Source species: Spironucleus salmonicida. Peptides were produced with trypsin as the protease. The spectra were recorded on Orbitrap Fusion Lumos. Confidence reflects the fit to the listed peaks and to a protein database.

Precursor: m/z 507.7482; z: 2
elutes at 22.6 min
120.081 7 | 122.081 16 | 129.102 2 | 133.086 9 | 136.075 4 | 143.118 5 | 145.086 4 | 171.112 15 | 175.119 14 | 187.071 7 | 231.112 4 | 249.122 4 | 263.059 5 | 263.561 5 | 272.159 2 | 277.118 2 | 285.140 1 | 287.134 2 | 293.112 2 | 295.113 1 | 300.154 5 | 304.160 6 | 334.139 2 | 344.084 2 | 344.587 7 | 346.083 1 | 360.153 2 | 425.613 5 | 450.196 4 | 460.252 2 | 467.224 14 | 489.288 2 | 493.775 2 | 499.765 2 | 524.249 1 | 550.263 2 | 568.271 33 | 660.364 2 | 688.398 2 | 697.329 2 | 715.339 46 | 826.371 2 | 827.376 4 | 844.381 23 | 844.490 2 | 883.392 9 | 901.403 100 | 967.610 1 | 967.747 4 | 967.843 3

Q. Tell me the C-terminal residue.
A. Arginine, R.

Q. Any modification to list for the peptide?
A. No, none to report.

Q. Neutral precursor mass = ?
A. Subtract 1.00728 from the m/z and multiply the result by 2: 1013.482 Da.

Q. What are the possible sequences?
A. IGEFTYER
Confidence: 99%

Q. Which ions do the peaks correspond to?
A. y1 (175.119); y2 (304.160); y3 (467.224); y4 (568.271); y5 (715.339); y6 (844.381); y7 (901.403); b2 (171.112); b3 (300.154); y2-NH3 (287.134); y3-NH3 (450.196); y4-H2O (550.263); y5-H2O (697.329); y6-H2O (826.371); y7-H2O (883.392); a2 (143.118); a3 (272.159); int GE (187.071); int FT-H2O (231.112); int FT (249.122); int EF (277.118); int YE (293.112); int GEF (334.139); imm. F (120.081); imm. Y (136.075)

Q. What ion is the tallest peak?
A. That peak, m/z 901.403, is y7: the last 7 residues (GEFTYER), charge 1+.

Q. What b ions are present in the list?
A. b2 and b3.

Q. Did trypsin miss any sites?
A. No site was missed.

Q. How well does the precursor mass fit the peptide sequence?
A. Against the calculated m/z of 507.7482, the error is 0.0 ppm.